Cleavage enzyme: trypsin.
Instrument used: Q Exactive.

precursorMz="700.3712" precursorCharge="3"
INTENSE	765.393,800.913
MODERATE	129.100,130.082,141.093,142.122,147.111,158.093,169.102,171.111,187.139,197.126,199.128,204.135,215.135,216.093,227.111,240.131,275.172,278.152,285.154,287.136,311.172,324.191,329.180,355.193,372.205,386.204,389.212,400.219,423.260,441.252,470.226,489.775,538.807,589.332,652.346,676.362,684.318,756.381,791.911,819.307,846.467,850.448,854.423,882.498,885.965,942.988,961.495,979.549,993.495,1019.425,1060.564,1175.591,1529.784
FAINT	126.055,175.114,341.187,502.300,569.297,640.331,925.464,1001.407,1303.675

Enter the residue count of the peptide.
Residue count: 21.

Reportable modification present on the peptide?
No modifications to list.

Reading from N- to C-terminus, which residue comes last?
Residue: lysine (K).

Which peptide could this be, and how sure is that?
ITNAVAPEKDVDGLSSINAGK [near certain]

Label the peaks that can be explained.
- 147.11: y1 +K
- 204.14: y2 +G
- 275.17: y3 +A
- 389.21: y4 +N
- 502.30: y5 +I
- 589.33: y6 +S
- 676.36: y7 +S
- 846.47: y9 +GL
- 961.50: y10 +D
- 1060.56: y11 +V
- 1175.59: y12 +D
- 1303.68: y13 +K
- 652.35: y13²⁺
- 1529.78: y15 +PE
- 765.39: y15²⁺
- 800.91: y16²⁺ +A
- 850.45: y17²⁺ +V
- 885.97: y18²⁺ +A
- 942.99: y19²⁺ +N
- 329.18: b3 +ITN
- 400.22: b4 +A
- 756.38: y15-H2O²⁺
- 791.91: y16-H2O²⁺
- 197.13: b2-H2O
- 311.17: b3-H2O
- 171.11: internal AV
- 285.15: internal NAV
- 287.14: internal TNA
- 386.20: internal TNAV
- 470.23: internal PEKD
- 569.30: internal PEKDV
- 684.32: internal PEKDVD

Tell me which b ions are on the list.
b3 and b4.

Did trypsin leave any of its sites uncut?
1 left uncut: after K9.

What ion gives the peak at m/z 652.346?
m/z: 652.346 | Ion: y13²⁺ | Description: the last 13 residues (KDVDGLSSINAGK), charge 2+